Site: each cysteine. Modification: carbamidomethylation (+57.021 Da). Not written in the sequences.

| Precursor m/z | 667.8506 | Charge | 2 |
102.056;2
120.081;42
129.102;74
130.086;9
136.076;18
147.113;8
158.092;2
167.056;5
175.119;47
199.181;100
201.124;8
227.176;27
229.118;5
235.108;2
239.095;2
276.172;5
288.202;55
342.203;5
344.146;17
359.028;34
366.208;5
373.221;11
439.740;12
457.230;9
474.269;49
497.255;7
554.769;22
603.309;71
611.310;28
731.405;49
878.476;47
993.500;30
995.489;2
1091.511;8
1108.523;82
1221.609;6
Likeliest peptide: LLDDFKEGELR (prob. 99%)
Modified residues: none | Chemical formula: C59H95N15O20 | Precursor mass error: -0.8 ppm | Taxon: Leishmania mexicana | Precursor neutral mass: 1333.687 Da | Order not shown by the fragments: G8-E9
Peak annotations: E immonium = 102.056, F immonium = 120.081, y(1)-NH3 = 158.092, y(1) = 175.119, a(2) = 199.181, internal LD-CO = 201.124, b(2) = 227.176, internal LD = 229.118, internal FK = 276.172, y(2) = 288.202, b(3) = 342.203, internal LDD = 344.146, y(6) 2+ = 366.208, y(7) 2+ = 439.740, b(4) = 457.230, y(4) = 474.269, y(8) 2+ = 497.255, y(9) 2+ = 554.769, y(5) = 603.309, y(10) 2+ = 611.310, y(6) = 731.405, y(7) = 878.476, y(8) = 993.500, y(9)-NH3 = 1091.511, y(9) = 1108.523, y(10) = 1221.609

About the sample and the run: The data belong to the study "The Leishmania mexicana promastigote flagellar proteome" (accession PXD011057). The origin of the sample is Leishmania mexicana MHOM/GT/2001/U1103. Sample conditions: run type: fraction series; time: promastigote stage; material: deflagellated cell bodies; extract: detergent-soluble (1% octylglucoside supernatant); fraction: gel slice 3. Peptides were produced with trypsin as the protease. The data come from Q Exactive.